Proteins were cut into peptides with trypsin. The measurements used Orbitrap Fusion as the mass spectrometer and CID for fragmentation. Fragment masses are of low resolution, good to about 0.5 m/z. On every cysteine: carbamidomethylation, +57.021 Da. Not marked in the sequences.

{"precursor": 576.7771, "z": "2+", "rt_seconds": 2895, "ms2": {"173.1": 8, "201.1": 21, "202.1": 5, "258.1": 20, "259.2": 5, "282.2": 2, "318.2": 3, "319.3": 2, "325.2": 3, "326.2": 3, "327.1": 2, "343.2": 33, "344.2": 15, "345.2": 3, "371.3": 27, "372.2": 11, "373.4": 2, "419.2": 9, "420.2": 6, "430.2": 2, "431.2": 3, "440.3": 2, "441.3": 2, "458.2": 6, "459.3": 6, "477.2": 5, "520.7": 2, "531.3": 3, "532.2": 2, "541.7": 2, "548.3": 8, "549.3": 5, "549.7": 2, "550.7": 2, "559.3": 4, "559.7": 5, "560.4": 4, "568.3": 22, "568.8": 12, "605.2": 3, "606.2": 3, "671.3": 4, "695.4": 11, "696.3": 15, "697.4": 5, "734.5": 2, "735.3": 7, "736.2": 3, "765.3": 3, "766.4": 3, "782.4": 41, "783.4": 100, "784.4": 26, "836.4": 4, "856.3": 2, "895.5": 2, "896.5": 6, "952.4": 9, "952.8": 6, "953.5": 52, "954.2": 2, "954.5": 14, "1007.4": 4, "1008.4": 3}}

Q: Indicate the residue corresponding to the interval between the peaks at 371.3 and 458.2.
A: It works out to 86.9, which fits serine (S) (residue mass 87.0).

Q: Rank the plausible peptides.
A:
- AEGISFETGNK | 0.99

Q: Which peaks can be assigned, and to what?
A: 173.1 a2, 201.1 b2, 258.1 b3, 318.2 y3, 343.2 a4, 371.3 b4, 419.2 y4, 440.3 b5-H2O, 458.2 b5, 531.3 y5-NH3, 548.3 y5, 605.2 b6, 695.4 y6, 734.5 b7, 782.4 y7, 952.4 y9

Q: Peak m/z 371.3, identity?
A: The signal at m/z 371.3 corresponds to b4, namely the first 4 residues (AEGI), charge 1+.

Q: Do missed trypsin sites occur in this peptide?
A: Zero missed sites.

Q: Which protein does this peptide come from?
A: Uncharacterized protein (AB1Y20_012341, A0AB34INU4), residues 33 to 43.